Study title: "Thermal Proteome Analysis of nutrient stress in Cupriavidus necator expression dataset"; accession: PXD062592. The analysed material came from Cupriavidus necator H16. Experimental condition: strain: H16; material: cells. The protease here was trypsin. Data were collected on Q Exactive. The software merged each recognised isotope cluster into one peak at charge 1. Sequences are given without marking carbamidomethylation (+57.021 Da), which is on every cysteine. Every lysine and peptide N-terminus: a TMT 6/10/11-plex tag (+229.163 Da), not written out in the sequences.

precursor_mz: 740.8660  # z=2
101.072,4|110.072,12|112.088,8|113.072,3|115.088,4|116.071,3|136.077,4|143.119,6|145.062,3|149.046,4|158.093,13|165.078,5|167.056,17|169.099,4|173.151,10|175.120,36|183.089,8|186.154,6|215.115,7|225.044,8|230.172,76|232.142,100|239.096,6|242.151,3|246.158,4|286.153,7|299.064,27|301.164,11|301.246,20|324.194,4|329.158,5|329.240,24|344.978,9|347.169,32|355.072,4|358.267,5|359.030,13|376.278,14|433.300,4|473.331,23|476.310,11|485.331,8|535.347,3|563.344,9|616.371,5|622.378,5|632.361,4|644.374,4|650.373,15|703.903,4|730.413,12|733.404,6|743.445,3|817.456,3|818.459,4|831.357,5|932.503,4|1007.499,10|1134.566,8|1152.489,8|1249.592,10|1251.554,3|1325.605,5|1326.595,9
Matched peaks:
112.088	Imm-R-17
158.093	y(1)-17
169.099	internal PA
175.120	y(1)
215.115	y(2)-17
230.172	tag ion
232.142	y(2)
301.246	a(1)
329.158	y(3)-18
329.240	b(1)
347.169	y(3)
476.310	b(2)
535.347	a(3)
563.344	b(3)
622.378	a(4)
632.361	b(4)-18
650.373	b(4)
818.459	b(6)
831.357	y(8)
932.503	b(7)
1134.566	b(9)
1152.489	y(11)
1249.592	b(10)
Assignment: VFSSPANSDN(deam)GR, firm
Molecular formula: C59[13C]4H98N17[15N]O23
Calculated monoisotopic mass: 1479.7157 Da
Matched intensity: 58%
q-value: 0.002
Precursor neutral mass: 1479.717 Da